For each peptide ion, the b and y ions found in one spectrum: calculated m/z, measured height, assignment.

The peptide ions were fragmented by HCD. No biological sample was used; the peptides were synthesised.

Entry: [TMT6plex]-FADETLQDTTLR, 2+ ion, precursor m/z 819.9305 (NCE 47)
175.1190;100.0 = y1
288.2030;15.0 = y2
377.2386;47.0 = b1
389.2507;11.0 = y3
448.2757;21.0 = b2
490.2984;52.0 = y4
563.3027;68.0 = b3
605.3253;3.0 = y5
692.3453;34.0 = b4
733.3839;2.0 = y6
793.3929;25.0 = b5
846.4680;3.0 = y7
906.4770;5.0 = b6
947.5156;2.0 = y8
1076.5582;4.0 = y9
1149.5625;2.0 = b8

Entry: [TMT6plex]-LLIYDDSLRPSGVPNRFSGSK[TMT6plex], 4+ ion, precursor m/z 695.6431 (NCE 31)
606.6776;100.0 = y15 3+
607.3613;60.0 = y4
645.0200;80.0 = y16 3+
731.4042;40.0 = y12 2+
847.5127;40.0 = b5
962.5396;40.0 = b6

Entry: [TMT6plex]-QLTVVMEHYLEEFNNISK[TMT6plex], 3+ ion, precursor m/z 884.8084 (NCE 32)
358.2288;7.0 = b1
376.2757;25.0 = y1
463.3078;58.0 = y2
576.3918;20.0 = y3
584.3233;100.0 = b8 2+
665.8550;68.0 = b9 2+
671.4290;15.0 = b4
690.4348;26.0 = y4
722.3970;38.0 = b10 2+
770.4974;28.0 = b5
786.9183;39.0 = b11 2+
804.4777;29.0 = y5
811.9224;11.0 = y11 2+
851.4396;45.0 = b12 2+
901.5378;21.0 = b6
924.9738;11.0 = b13 2+
951.5461;31.0 = y6
981.9953;13.0 = b14 2+
1030.5804;51.0 = b7
1039.0167;10.0 = b15 2+
1080.5887;22.0 = y7
1209.6312;19.0 = y8
1322.7153;11.0 = y9
1485.7787;9.0 = y10

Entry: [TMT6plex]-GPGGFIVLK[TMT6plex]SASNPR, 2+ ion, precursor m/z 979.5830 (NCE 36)
175.1190;26.0 = y1
272.1717;62.0 = y2
287.1917;100.0 = b1
386.2146;12.0 = y3
441.2659;21.0 = b3
473.2467;21.0 = y4
498.2874;14.0 = b4
544.2838;12.0 = y5
600.8668;9.0 = y9 2+
631.3158;28.0 = y6
645.3558;52.0 = b5
664.4288;30.0 = b9 2+
707.9448;17.0 = b10 2+
743.4633;11.0 = b11 2+
758.4398;47.0 = b6
759.4537;14.0 = y12 2+
786.9793;15.0 = b12 2+
836.4908;60.0 = y14 2+
844.0008;71.0 = b13 2+
857.5082;55.0 = b7
988.5737;29.0 = y7
1101.6577;29.0 = y8
1200.7262;35.0 = y9
1327.8502;10.0 = b9

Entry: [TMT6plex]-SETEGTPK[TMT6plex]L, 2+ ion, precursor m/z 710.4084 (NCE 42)
317.2022;31.0 = b1
446.2448;41.0 = b2
489.3598;7.0 = y2
547.2925;19.0 = b3
586.4125;100.0 = y3
644.8611;10.0 = b8 2+
676.3351;32.0 = b4
687.4603;8.0 = y4
733.3566;34.0 = b5
744.4817;17.0 = y5
834.4042;38.0 = b6
873.5243;8.0 = y6
974.5720;8.0 = y7
1103.6146;5.0 = y8

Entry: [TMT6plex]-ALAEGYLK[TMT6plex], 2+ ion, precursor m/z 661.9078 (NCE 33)
301.2073;100.0 = b1
376.2757;88.0 = y1
414.2914;84.0 = b2
485.3285;59.0 = b3
489.3598;33.0 = y2
614.3711;67.0 = b4
652.4232;21.0 = y3
671.3926;24.0 = b5
709.4446;75.0 = y4
834.4559;31.0 = b6
838.4872;36.0 = y5
909.5243;49.0 = y6
947.5400;24.0 = b7
1022.6083;34.0 = y7

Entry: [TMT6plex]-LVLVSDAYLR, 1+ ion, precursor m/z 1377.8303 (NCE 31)
175.1190;10.0 = y1
343.2543;7.0 = b1
442.3227;8.0 = b2
451.2664;7.0 = y3
522.3035;100.0 = y4
555.4067;18.0 = b3
654.4752;19.0 = b4
856.5341;23.0 = b6
927.5712;17.0 = b7
1090.6345;20.0 = b8
1203.7186;16.0 = b9

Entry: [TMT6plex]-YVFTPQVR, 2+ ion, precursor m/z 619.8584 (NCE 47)
175.1190;100.0 = y1
274.1874;16.0 = y2
393.2336;91.0 = b1
402.2459;3.0 = y3
492.3019;74.0 = b2
499.2987;30.0 = y4
600.3464;4.0 = y5
639.3704;45.0 = b3
740.4180;26.0 = b4
747.4148;8.0 = y6
846.4832;7.0 = y7
965.5294;2.0 = b6

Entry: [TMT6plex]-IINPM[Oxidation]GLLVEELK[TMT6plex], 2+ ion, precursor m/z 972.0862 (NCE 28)
343.2543;76.0 = b1
376.2757;38.0 = y1
456.3383;69.0 = b2
489.3598;27.0 = y2
570.3813;100.0 = b3
618.4024;22.0 = y3
667.4340;3.0 = b4
687.3992;16.0 = y10 2+
747.4450;25.0 = y4
800.9627;2.0 = y12 2+
814.4694;7.0 = b5
846.5134;18.0 = y5
871.4909;4.0 = b6
959.5975;21.0 = y6
984.5750;10.0 = b7
1072.6815;3.0 = y7
1097.6591;8.0 = b8
1129.7030;13.0 = y8
1196.7274;5.0 = b9
1325.7700;9.0 = b10
1373.7911;32.0 = y10
1454.8126;5.0 = b11
1487.8341;11.0 = y11
1567.8967;5.0 = b12
1600.9181;10.0 = y12

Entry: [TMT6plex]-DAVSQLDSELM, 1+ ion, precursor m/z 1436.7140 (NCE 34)
263.1424;1.0 = y2
345.1971;59.0 = b1
416.2343;94.0 = b2
515.3027;100.0 = b3
602.3347;51.0 = b4
730.3933;76.0 = b5
843.4774;33.0 = b6
958.5043;79.0 = b7
1045.5364;21.0 = b8
1174.5789;36.0 = b9
1287.6630;12.0 = b10

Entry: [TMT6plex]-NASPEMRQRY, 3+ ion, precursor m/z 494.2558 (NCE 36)
182.0812;22.0 = y1
338.1823;5.0 = y2
344.2131;30.0 = b1
377.1949;86.0 = y5 2+
415.2502;71.0 = b2
466.2408;17.0 = y3
490.2426;10.0 = y7 2+
502.2823;100.0 = b3
508.2632;11.0 = b7 2+
533.7585;6.0 = y8 2+
569.2771;8.0 = y9 2+
572.2925;12.0 = b8 2+
728.3776;73.0 = b5